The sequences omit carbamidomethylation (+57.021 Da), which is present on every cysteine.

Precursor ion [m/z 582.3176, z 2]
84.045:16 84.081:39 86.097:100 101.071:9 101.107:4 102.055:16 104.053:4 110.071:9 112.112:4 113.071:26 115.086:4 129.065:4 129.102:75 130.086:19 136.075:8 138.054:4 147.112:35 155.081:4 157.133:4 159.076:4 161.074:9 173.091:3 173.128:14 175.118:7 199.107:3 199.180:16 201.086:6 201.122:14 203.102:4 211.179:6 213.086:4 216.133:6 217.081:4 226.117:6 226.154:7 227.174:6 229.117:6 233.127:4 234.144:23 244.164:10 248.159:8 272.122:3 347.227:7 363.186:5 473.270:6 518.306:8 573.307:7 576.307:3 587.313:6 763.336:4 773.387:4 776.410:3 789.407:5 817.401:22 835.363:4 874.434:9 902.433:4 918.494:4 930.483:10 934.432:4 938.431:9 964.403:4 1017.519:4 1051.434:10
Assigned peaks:
147.11,y1
234.14,y2
347.23,y3
587.31,b5
817.40,b7
930.48,b8
1017.52,b9
129.10,y1-H2O
130.09,y1-NH3
216.13,y2-H2O
789.41,a7
573.31,p-H2O++
84.05,imm. E-H2O
84.08,imm. K-NH3
86.10,imm. L/I
101.11,imm. K
102.06,imm. E
Candidate: RTSLETELSK (probable)
Modified residues: none
Molecular formula: C48H86N14O19
Explained intensity: 56%
Bonds covered: 4 of 9
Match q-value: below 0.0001
Species: Sparus aurata
Measured neutral mass: 1162.621 Da
Residues the ladder does not order: R1-E5, T6-E7

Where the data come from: Sample from Sparus aurata. The sample: material: skin mucus; treatment: hypoxia. Digested with trypsin. Spectrometer: Q Exactive.